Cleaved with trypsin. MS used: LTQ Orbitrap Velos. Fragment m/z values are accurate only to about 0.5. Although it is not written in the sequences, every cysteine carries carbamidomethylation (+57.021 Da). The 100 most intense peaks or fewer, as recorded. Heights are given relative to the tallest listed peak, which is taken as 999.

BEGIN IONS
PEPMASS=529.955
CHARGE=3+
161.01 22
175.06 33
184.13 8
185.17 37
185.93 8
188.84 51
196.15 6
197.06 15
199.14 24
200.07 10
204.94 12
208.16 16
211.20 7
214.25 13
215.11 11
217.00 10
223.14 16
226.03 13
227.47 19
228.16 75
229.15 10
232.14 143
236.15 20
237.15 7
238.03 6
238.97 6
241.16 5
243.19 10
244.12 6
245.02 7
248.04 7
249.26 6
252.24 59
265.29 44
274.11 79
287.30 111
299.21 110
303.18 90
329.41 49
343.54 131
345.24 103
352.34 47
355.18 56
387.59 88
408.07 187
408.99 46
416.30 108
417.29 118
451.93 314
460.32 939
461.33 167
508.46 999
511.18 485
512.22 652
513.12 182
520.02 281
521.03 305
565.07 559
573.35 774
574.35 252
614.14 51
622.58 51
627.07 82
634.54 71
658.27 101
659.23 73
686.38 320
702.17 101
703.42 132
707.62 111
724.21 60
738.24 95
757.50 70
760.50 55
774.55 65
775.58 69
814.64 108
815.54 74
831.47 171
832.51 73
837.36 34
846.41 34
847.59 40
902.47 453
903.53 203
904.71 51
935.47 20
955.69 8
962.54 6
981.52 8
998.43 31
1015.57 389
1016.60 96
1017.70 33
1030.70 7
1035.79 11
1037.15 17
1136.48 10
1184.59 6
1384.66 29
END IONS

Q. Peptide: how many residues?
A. Its length is 15 residues.

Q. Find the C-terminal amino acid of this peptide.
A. Arginine (R).

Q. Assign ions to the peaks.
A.
* 175.06 = y1
* 274.11 = y2
* 287.30 = y5 2+
* 345.24 = y3
* 387.59 = b7 2+
* 408.07 = y8 2+
* 416.30 = b8 2+
* 451.93 = b9 2+
* 460.32 = y4
* 508.46 = b10 2+
* 565.07 = b11 2+
* 573.35 = y5
* 574.35 = y5 isotope
* 622.58 = b12 2+
* 658.27 = b13 2+
* 686.38 = y6
* 703.42 = b6
* 707.62 = b14 2+
* 757.50 = y7
* 774.55 = b7
* 814.64 = y8
* 815.54 = y8 isotope
* 831.47 = b8
* 832.51 = b8 isotope
* 902.47 = b9
* 903.53 = b9 isotope
* 1015.57 = b10
* 1016.60 = b10 isotope

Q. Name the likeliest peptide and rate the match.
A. VPYTNQAGALIDAVR (confidence 99%)

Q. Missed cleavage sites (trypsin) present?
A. No.

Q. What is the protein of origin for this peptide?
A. Translation initiation factor eIF2B subunit beta (POPTR_003G198700, B9GWM6, Populus trichocarpa), residues 43 to 57 (not unique: other genes encoding it, 5).

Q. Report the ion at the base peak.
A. The peak at m/z 508.46 belongs to b10 2+, i.e. the first 10 residues (VPYTNQAGAL), charge 2+.

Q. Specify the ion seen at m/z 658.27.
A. m/z 658.27 is b13 2+: the first 13 residues (VPYTNQAGALIDA), charge 2+.